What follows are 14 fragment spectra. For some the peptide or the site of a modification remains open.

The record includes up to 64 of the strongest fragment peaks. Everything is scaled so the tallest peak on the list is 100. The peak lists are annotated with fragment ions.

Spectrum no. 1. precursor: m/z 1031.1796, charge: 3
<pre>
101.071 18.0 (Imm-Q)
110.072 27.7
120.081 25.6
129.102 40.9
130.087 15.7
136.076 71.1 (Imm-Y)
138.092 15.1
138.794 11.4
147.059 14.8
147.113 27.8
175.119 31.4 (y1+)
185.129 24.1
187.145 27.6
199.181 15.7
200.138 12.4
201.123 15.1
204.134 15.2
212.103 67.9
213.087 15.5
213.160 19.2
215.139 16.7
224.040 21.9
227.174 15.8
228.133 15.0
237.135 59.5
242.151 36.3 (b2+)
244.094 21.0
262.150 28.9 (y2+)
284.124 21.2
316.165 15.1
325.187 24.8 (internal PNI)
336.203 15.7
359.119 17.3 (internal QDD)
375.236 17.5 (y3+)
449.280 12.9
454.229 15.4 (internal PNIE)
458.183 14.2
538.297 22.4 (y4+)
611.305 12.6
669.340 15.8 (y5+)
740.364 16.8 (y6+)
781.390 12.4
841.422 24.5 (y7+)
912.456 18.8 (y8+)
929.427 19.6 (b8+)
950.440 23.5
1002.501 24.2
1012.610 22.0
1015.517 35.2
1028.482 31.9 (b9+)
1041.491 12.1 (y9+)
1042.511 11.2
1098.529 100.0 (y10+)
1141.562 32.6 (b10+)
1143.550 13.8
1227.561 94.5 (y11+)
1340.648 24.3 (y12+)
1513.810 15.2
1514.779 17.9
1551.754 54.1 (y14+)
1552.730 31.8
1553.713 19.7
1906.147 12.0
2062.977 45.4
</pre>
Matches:
  LQDDQVTEVILATNPNIEGEATAMYISR - near certain
Modified residues: none | Precursor mass error: -0.3 ppm | Bonds covered: 17 of 27

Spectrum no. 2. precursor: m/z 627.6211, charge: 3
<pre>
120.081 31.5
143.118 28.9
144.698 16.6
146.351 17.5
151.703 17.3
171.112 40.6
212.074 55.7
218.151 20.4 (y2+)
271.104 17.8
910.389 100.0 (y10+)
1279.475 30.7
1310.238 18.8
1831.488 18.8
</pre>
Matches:
  ENC[+71.0371]NGLVAVGGGSSMDTAK - toss-up

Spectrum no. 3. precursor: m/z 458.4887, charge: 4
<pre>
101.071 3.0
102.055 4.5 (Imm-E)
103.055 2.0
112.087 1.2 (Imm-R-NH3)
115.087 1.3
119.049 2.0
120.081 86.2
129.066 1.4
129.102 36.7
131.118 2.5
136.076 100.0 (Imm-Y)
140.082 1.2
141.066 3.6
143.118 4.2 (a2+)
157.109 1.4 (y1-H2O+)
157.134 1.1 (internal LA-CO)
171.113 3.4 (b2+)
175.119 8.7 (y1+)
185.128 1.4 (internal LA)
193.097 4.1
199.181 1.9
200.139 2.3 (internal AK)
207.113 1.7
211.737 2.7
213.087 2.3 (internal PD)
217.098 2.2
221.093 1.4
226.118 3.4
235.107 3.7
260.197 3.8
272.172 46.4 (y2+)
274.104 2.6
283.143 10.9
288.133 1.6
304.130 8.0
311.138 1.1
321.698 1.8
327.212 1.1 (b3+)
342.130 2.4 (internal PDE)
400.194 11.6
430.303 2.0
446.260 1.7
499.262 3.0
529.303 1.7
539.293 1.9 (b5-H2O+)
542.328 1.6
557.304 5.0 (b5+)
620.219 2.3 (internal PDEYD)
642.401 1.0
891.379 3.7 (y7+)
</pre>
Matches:
  AVRETLAAKPDEYDPR - very likely
Modified residues: none | Precursor mass error: -0.8 ppm | Bonds covered: 6 of 15

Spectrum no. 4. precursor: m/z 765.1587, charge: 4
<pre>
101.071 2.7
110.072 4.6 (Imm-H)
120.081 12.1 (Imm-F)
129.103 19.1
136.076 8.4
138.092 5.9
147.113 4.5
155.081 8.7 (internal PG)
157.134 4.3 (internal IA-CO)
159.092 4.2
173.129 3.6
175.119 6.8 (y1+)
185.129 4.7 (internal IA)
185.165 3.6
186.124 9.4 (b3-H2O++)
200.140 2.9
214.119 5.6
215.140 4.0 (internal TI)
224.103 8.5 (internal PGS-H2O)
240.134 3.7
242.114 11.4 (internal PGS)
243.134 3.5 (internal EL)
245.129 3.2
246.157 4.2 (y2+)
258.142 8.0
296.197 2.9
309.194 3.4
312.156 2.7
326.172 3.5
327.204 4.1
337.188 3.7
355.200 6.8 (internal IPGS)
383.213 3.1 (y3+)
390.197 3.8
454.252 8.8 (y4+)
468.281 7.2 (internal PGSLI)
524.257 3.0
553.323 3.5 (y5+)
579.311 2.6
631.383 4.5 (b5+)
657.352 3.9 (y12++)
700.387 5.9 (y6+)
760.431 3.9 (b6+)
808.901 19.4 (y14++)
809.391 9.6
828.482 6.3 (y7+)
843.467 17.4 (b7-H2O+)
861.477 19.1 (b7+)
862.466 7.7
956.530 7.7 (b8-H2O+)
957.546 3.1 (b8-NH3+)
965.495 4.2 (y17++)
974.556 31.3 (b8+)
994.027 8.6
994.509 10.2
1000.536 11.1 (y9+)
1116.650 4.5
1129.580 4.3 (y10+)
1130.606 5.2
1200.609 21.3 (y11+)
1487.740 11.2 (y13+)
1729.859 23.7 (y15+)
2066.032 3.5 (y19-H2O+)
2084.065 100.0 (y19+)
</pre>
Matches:
  KLFELETIPGSLIEC[+71.0371]IAEGDKFVAHAR - very likely

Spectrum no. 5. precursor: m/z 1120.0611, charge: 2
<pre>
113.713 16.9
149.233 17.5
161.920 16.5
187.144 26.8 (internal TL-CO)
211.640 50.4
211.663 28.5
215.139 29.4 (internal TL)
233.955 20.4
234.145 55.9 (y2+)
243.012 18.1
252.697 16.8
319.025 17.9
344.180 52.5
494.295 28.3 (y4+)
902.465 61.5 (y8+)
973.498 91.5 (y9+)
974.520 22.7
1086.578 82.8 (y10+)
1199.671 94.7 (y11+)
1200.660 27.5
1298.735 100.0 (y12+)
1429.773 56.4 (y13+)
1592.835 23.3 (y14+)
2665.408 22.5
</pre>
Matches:
  ETDSTLYMVLLASYSAFLSK - very likely
Modified residues: none | Precursor mass error: -2.4 ppm | Bonds covered: 9 of 19

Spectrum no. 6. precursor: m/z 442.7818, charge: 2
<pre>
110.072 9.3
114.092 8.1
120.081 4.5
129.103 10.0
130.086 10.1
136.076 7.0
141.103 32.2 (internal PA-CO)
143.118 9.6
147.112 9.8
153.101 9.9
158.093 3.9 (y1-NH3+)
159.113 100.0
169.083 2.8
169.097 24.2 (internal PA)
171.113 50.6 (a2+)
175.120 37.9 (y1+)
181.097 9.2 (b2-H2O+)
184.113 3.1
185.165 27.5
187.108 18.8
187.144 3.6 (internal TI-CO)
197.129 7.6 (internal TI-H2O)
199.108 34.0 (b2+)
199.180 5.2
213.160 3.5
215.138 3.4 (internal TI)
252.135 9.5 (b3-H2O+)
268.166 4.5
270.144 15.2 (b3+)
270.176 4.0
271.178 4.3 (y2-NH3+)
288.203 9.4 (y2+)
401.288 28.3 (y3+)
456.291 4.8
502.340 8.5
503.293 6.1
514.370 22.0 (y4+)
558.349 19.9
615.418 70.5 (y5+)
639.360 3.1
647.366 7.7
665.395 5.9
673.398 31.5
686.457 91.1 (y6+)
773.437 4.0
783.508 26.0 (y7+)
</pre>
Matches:
  TPATILLR - near certain
Modified residues: none | Precursor mass error: -0.1 ppm | Bonds covered: 7 of 7

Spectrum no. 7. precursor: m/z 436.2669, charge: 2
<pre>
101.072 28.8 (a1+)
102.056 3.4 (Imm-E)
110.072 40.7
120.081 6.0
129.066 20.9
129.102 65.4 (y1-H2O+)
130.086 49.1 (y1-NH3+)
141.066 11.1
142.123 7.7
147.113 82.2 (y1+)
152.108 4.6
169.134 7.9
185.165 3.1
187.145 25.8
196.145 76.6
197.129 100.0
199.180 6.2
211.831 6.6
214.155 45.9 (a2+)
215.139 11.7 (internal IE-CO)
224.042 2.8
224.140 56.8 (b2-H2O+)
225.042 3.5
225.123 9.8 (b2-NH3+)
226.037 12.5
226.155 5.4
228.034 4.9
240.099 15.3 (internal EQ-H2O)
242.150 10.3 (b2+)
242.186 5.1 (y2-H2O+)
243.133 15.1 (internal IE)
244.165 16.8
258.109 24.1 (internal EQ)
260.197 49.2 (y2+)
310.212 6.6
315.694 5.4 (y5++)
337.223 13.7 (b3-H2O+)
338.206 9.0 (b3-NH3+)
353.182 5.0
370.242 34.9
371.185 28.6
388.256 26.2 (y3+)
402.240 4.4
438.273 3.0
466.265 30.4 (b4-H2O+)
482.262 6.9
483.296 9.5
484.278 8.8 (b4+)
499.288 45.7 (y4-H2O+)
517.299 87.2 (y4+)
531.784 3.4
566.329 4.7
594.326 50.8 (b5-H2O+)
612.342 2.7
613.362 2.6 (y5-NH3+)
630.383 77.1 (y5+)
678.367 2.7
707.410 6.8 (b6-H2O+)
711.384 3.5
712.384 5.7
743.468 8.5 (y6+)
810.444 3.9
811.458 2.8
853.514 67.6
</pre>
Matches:
  QLIEQLK - near certain
Modified residues: none | Precursor mass error: +2.0 ppm | Bonds covered: 6 of 6

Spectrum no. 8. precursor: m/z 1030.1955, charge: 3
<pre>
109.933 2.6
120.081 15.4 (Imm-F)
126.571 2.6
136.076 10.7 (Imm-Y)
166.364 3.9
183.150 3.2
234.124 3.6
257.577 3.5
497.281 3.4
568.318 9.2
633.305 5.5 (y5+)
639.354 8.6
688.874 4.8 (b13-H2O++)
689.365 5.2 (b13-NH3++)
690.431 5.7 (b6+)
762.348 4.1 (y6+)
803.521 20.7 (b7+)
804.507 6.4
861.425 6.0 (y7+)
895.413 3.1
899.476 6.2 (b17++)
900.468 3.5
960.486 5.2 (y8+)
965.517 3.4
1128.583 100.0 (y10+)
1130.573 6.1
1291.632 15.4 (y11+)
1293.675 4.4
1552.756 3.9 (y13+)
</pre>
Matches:
  [-17.0265]-QRPVLLIC[+71.0371]TSGTAAANFYPAVVEAHYSR - very likely

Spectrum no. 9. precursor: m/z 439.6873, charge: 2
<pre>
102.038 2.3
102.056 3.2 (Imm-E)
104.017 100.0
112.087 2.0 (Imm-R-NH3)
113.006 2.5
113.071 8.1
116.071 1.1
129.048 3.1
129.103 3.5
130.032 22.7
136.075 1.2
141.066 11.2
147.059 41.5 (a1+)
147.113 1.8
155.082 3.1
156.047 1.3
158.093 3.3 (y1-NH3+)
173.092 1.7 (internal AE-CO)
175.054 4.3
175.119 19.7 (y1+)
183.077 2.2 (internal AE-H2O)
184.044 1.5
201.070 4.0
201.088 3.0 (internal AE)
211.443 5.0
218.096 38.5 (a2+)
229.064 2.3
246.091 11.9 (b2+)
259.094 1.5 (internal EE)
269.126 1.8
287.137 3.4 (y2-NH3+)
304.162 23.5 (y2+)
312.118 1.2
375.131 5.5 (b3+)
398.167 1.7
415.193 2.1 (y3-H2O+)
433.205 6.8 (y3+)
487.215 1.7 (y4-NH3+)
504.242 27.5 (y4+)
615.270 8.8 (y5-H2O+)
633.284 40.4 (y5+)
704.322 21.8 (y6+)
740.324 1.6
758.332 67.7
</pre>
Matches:
  C[+71.0371]AEAEER - very likely

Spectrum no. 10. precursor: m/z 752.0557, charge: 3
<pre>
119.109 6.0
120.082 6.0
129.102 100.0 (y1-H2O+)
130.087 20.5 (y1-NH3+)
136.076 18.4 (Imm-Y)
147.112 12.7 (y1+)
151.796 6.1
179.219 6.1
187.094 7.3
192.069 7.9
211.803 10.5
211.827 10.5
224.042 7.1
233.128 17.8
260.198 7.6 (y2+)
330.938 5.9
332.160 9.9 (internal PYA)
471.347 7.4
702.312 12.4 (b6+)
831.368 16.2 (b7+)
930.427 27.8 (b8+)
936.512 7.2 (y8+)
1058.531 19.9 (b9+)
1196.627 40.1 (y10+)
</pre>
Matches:
  DRLEGMEVKPYAQYVSQIK - very likely
Modified residues: none | Precursor mass error: -0.5 ppm | Bonds covered: 7 of 18

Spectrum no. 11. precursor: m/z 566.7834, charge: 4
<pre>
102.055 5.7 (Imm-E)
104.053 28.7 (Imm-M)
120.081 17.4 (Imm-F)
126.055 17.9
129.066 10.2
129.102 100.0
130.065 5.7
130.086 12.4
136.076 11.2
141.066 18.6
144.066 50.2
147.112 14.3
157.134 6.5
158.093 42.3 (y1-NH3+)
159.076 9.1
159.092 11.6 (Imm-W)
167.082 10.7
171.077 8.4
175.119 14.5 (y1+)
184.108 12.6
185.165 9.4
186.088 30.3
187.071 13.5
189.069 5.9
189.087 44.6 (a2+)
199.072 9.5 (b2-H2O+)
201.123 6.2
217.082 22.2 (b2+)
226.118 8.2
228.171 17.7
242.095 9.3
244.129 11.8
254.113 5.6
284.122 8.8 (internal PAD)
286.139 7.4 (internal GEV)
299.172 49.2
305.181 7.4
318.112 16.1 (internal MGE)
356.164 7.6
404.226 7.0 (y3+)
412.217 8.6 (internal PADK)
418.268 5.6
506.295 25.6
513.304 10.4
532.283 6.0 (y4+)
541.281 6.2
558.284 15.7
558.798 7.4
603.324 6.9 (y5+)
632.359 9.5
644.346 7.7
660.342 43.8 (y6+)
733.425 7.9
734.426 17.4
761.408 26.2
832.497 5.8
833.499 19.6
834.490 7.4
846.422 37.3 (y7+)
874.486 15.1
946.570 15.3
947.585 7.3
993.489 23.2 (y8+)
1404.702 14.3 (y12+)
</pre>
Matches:
  DTMGEVKVPADKFWGAQTQR - very likely
Modified residues: none | Precursor mass error: -0.5 ppm | Bonds covered: 9 of 19

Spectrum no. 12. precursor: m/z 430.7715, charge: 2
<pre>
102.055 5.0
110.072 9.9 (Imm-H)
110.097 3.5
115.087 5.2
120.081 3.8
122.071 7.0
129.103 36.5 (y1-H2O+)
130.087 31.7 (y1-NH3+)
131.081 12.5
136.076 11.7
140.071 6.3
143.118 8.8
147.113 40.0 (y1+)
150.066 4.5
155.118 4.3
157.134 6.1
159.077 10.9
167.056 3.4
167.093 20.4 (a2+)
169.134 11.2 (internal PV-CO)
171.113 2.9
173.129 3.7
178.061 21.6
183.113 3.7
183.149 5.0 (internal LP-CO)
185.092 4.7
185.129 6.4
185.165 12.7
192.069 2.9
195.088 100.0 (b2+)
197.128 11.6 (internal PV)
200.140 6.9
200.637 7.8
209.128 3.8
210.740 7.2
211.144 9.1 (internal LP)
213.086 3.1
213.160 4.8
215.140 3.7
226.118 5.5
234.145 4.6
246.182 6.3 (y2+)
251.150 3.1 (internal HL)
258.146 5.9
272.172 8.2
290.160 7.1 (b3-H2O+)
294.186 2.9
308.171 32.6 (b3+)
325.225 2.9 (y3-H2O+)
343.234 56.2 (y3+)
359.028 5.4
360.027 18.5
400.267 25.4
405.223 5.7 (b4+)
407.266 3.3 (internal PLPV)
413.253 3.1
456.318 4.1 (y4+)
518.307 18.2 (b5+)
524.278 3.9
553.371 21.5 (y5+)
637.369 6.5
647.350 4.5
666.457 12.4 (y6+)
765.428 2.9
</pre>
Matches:
  GHLPLPVK - near certain
Modified residues: none | Precursor mass error: +0.6 ppm | Bonds covered: 6 of 7

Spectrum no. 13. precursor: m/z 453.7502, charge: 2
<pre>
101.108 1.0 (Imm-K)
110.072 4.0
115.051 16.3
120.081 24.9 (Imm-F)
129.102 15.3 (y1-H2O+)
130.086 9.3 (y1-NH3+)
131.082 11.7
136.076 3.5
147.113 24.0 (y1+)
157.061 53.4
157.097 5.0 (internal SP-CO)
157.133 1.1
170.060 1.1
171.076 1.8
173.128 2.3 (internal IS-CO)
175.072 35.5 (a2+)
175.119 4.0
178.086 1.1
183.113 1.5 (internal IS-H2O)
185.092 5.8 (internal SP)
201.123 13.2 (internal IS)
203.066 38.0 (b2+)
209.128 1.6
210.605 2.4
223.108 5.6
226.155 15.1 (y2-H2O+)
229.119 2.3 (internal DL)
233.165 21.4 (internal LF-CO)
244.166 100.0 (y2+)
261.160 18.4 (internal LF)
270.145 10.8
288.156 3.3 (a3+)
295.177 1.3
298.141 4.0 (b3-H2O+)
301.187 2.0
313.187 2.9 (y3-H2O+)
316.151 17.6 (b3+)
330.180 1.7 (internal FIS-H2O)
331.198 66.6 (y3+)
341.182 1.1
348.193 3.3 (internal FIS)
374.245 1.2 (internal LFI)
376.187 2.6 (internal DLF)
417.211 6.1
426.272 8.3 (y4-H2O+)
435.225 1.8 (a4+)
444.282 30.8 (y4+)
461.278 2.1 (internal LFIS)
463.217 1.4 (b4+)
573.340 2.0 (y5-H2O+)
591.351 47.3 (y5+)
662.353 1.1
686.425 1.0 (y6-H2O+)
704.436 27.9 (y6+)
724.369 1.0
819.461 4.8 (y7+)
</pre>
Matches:
  SDLFISPK - near certain
Modified residues: none | Precursor mass error: +0.0 ppm | Bonds covered: 7 of 7

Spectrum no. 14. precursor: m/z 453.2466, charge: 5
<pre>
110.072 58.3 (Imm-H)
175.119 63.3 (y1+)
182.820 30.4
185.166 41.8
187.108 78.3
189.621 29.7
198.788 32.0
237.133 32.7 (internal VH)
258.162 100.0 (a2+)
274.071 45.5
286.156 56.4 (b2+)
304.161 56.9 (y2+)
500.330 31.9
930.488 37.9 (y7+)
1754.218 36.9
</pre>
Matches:
  WVLVDLGDVVVHVFHKDER - toss-up

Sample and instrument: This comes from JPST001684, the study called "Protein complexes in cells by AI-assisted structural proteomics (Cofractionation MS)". This sample is of Bacillus subtilis subsp. subtilis str. 168 origin. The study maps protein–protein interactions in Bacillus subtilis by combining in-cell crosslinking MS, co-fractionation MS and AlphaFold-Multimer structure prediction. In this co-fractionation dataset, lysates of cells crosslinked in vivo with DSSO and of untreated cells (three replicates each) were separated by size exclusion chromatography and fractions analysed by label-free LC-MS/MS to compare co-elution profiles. B. subtilis 168 cells crosslinked in cell with DSSO or untreated, lysed, native size-exclusion co-fractionation, trypsin digestion, C18 cleanup; label-free LC-MS/MS on Q Exactive HF with Ultimate 3000, 90 min gradient; MaxQuant peak lists. Digestion was done with trypsin.